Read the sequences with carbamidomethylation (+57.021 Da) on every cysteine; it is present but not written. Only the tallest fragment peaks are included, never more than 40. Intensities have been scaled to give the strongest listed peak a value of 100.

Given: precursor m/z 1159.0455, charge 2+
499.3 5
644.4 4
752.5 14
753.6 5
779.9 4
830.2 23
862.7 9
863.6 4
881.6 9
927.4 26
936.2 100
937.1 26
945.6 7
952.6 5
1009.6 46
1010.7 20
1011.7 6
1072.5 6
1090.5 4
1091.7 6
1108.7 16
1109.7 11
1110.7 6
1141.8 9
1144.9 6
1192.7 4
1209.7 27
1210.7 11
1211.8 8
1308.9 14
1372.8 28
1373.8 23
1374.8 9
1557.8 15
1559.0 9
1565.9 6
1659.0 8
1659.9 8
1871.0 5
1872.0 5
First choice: MSLDPDTGKYTVGAEAEMFVR
Probability: 0.99
Modifications: none
Chemical formula: C100H157N25O34S2
Bond coverage: 9 of 20
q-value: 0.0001
Order not shown by the fragments: M1-D4, P5-D6, G8-K9, Y10-T11, A16-R21
Explained peaks:
y6 752.5
y6 iso1 753.6
y15++ 830.2
y7 881.6
y17++ 936.2
b9 945.6
y8 952.6
y9 1009.6
y9 iso1 1010.7
y10 1108.7
y10 iso1 1109.7
b11 or y11 1209.7
b12 1308.9
y12 1372.8
y12 iso1 1373.8
y14 1557.8
y14 iso1 1559.0
b15 1565.9
y15 1659.0
y15 iso1 1659.9
y17 1871.0
y17 iso1 1872.0

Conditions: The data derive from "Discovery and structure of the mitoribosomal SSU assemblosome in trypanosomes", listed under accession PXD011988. The material is from Trypanosoma brucei brucei TREU927. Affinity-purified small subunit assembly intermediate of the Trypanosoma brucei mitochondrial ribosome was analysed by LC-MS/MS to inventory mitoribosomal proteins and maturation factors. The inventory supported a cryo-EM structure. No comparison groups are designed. Conditions of this sample: strain: TREU927; material: affinity-purified mitoribosomal small subunit assembly intermediate. Protein digestion was performed with trypsin. Measurements were performed with LTQ Orbitrap Elite as the instrument. Fragments were measured at unit resolution, so match them within 0.5 m/z.